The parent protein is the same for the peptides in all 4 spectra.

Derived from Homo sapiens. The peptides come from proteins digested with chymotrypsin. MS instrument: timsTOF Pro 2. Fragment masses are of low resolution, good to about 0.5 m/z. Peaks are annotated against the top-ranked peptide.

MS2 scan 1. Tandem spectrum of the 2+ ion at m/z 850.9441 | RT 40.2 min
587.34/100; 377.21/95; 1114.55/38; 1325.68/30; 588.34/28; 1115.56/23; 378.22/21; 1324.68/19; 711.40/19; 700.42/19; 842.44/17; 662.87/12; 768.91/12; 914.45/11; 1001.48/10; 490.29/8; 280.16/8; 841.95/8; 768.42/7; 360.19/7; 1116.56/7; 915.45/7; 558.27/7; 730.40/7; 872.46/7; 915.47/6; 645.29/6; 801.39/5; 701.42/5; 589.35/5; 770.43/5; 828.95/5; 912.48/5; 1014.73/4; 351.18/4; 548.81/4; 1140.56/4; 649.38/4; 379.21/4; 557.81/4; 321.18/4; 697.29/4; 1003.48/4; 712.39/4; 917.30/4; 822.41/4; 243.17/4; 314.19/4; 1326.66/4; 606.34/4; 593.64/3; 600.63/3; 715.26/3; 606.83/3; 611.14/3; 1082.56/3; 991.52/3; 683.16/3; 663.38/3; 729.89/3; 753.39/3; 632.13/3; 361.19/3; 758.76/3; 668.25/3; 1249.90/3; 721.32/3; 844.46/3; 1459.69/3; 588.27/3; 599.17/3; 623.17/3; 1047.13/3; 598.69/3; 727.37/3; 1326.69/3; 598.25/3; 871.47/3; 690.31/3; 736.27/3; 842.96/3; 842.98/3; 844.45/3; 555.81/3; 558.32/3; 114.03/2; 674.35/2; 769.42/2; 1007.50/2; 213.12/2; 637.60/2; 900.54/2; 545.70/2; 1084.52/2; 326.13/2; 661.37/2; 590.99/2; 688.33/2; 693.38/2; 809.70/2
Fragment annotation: 280.16 y2 | 377.21 y3 | 490.29 y4 | 587.34 y5 | 700.42 y6 | 900.54 y8 | 243.17 b2 | 558.27 b5 | 645.29 b6 | 801.39 b7 | 914.45 b8 | 1001.48 b9 | 1114.55 b10 | 1324.68 b12 | 662.87 b12++ | 711.40 b13++ | 360.19 y3-NH3 | 770.43 y7-NH3 | 378.22 y3 isotope | 588.27 y5 isotope | 915.45 b8 isotope | 1115.56 b10 isotope
Interpretation: LEGEESRISLPLPNF
Conf.: 0.99

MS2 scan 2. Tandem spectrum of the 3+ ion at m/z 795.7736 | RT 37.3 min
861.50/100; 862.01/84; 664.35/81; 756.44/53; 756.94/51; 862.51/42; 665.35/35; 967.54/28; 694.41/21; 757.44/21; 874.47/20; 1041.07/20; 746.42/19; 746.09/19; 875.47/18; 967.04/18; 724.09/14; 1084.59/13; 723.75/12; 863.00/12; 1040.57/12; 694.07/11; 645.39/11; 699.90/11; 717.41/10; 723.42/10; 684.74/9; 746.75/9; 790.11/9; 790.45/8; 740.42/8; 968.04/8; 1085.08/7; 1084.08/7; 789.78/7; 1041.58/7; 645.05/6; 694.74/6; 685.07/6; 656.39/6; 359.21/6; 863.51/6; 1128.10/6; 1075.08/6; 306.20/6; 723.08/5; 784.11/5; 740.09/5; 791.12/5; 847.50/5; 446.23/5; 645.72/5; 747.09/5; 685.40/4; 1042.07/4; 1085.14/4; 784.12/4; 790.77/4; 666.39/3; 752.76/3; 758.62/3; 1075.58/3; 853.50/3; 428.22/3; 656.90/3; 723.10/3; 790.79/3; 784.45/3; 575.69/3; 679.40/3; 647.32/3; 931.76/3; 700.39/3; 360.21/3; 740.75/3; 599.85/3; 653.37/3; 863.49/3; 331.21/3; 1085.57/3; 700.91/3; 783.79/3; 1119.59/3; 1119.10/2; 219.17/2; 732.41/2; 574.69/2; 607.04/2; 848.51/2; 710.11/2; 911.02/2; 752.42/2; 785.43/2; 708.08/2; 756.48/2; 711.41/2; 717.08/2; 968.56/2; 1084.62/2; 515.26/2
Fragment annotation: 219.17 y2 | 306.20 y3 | 664.35 y6 | 874.47 y8 | 699.90 b12++ | 756.44 b13++ | 861.50 b15++ | 967.54 b17++ | 645.39 b17+++ | 1041.07 b18++ | 694.41 b18+++ | 1084.59 b19++ | 723.42 b19+++ | 790.11 prec-H2O+++ | 665.35 y6 isotope
Interpretation: RKLLEGEESRISLPLPNFSSL
Conf.: 0.99

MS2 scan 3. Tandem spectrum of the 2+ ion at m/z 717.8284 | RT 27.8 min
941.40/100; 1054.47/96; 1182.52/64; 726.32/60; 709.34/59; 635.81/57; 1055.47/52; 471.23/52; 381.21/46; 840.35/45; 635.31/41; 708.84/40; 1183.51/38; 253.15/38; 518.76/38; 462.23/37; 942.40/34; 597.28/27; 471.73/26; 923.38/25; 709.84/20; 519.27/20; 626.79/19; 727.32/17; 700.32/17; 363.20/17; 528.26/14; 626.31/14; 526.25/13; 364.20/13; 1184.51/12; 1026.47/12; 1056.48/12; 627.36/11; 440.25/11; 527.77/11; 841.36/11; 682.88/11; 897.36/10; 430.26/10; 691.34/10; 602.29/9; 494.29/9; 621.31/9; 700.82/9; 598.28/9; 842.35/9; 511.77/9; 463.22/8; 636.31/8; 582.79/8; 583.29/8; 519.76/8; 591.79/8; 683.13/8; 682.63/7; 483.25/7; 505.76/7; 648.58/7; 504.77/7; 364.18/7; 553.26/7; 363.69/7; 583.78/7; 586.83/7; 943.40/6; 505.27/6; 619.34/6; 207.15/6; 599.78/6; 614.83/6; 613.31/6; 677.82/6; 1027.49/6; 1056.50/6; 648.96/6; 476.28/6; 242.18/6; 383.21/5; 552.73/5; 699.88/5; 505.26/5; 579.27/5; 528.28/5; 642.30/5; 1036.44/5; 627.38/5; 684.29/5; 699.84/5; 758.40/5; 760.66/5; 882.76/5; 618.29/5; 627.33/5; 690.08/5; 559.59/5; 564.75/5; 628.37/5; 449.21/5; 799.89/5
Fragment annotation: 253.15 y2 | 381.21 y3 | 494.29 y4 | 709.34 y6 | 526.25 b4 | 597.28 b5 | 726.32 b6 | 840.35 b7 | 941.40 b8 | 471.23 b8++ | 1054.47 b9 | 527.77 b9++ | 1182.52 b10 | 635.31 b11++ | 363.20 y3-H2O | 476.28 y4-H2O | 691.34 y6-H2O | 579.27 b5-H2O | 923.38 b8-H2O | 1036.44 b9-H2O | 1026.47 a9 | 708.84 prec-H2O++ | 598.28 b5 isotope | 727.32 b6 isotope | 841.36 b7 isotope | 942.40 b8 isotope | 1055.47 b9 isotope | 1183.51 b10 isotope
Interpretation: (-17.03)-QREEAENTLQSF
Conf.: 0.99

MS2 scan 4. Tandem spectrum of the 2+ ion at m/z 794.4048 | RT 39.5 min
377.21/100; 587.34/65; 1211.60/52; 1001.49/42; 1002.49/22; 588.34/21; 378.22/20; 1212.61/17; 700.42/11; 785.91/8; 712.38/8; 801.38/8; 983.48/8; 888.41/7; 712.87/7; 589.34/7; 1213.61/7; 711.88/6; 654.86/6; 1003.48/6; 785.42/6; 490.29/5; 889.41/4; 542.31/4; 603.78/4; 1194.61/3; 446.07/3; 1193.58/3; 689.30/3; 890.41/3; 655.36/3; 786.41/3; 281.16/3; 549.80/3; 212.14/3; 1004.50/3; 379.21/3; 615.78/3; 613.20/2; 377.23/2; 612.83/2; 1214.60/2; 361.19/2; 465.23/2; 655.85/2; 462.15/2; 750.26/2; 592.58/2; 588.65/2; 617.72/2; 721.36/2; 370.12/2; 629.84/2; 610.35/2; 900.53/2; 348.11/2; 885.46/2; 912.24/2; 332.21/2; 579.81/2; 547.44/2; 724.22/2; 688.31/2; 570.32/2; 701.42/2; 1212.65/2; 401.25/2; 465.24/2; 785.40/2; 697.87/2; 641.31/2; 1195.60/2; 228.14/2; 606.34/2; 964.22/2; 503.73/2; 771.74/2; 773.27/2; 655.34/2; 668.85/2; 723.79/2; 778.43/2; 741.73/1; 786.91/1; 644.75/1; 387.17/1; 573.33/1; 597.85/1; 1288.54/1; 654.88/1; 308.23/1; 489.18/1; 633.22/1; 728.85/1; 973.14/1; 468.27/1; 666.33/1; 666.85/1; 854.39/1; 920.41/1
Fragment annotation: 377.21 y3 | 490.29 y4 | 587.34 y5 | 700.42 y6 | 801.38 b7 | 888.41 b8 | 1001.49 b9 | 1211.60 b11 | 983.48 b9-H2O | 1193.58 b11-H2O | 1194.61 b11-NH3 | 785.42 prec-H2O++ | 588.34 y5 isotope | 701.42 y6 isotope | 889.41 b8 isotope | 1002.49 b9 isotope | 1195.60 b11-NH3 isotope | 1212.61 b11 isotope
Interpretation: EGEESRISLPLPNF
Conf.: 0.99

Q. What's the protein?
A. Vimentin (VIM, P08670).

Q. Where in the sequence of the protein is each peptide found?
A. QREEAENTLQSF (195-206), RKLLEGEESRISLPLPNFSSL (401-421), LEGEESRISLPLPNF (404-418), EGEESRISLPLPNF (405-418).

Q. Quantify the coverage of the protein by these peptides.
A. Of 466 residues, they cover 33 (7%).